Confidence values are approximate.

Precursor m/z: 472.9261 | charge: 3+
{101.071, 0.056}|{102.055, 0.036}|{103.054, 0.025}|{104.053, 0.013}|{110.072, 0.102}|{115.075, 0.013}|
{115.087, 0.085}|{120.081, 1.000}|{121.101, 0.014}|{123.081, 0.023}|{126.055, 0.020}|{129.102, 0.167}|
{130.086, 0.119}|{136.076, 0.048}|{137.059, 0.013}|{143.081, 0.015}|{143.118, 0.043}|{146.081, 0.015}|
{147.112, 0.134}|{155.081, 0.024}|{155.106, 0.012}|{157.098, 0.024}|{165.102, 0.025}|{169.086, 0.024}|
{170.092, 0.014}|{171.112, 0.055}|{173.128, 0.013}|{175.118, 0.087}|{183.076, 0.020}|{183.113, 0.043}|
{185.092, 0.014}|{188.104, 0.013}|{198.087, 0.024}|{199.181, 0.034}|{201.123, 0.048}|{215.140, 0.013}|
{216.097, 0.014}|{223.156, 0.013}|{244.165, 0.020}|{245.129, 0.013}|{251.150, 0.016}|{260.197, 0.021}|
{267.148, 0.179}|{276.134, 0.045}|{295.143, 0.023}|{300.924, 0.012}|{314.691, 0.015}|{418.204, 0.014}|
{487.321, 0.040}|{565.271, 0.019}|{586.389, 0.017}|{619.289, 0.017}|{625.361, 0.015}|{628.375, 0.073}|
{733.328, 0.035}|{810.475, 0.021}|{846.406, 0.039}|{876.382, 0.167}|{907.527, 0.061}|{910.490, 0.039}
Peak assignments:
y1 +K	147.112
y2 +L	260.197
y4 +NL	487.321
y4 2+	244.165
y5 +V	586.389
y7 +SH	810.475
y8 +P	907.527
b2 +FF	295.143
y1-H2O	129.102
y1-NH3	130.086
a2	267.148
internal SP-CO	157.098
internal SP	185.092
internal QS-CO	188.104
internal QS-H2O	198.087
internal QS	216.097
internal FQ	276.134
imm Q	101.071
imm H	110.072
imm F	120.081
Hits: {"FFQSPSHVNLLK": "99%"}
Modifications: none; Theoretical neutral mass: 1415.7561 Da; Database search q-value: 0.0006

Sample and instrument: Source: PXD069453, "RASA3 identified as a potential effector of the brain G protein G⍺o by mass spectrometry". This one is from Mus musculus. Sample details: material: whole brain lysate immunoprecipitate; treatment: control IgG IP; extract: gel plug in-gel tryptic digest. The protease used was trypsin. The peptides were measured on Q Exactive Plus.